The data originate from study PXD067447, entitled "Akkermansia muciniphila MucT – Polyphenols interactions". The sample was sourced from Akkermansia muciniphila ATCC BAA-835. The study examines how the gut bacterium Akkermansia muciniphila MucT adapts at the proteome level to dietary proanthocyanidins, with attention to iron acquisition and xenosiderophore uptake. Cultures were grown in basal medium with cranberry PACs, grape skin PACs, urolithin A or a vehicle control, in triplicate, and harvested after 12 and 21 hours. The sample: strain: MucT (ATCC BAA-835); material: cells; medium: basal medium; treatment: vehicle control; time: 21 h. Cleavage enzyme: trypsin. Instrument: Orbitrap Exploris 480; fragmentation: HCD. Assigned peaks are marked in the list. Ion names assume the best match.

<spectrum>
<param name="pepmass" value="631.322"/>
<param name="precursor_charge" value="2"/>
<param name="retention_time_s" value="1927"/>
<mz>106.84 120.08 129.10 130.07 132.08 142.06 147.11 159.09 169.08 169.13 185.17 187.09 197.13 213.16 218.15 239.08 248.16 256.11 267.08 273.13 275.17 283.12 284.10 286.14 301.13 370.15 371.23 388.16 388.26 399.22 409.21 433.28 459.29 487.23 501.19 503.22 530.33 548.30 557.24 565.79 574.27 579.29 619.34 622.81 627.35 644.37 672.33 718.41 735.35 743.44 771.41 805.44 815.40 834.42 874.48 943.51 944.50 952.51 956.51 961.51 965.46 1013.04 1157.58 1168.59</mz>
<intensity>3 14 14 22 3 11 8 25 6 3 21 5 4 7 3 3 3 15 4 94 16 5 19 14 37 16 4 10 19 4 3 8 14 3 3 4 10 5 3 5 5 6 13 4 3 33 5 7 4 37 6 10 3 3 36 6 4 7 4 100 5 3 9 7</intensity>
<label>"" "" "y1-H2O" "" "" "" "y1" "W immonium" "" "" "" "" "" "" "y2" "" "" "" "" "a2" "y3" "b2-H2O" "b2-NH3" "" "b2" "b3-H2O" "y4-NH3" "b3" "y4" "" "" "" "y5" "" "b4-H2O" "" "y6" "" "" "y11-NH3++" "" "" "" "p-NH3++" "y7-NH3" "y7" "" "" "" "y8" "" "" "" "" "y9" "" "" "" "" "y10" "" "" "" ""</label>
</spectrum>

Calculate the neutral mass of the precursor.
Evaluating 2 × (m/z − 1.00728) gives 1260.629 Da.

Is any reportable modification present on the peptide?
None.

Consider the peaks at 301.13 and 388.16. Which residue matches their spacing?
Between the peaks lies a gap of 87.03, matching serine (S), for which the residue mass is 87.03.

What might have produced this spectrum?
NWSMVNAALGAK [99%]

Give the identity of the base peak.
The ion observed at m/z 961.51 is y10. It represents the last 10 residues (SMVNAALGAK), charge 1+.

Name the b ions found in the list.
b2 and b3.

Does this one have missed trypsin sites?
Zero.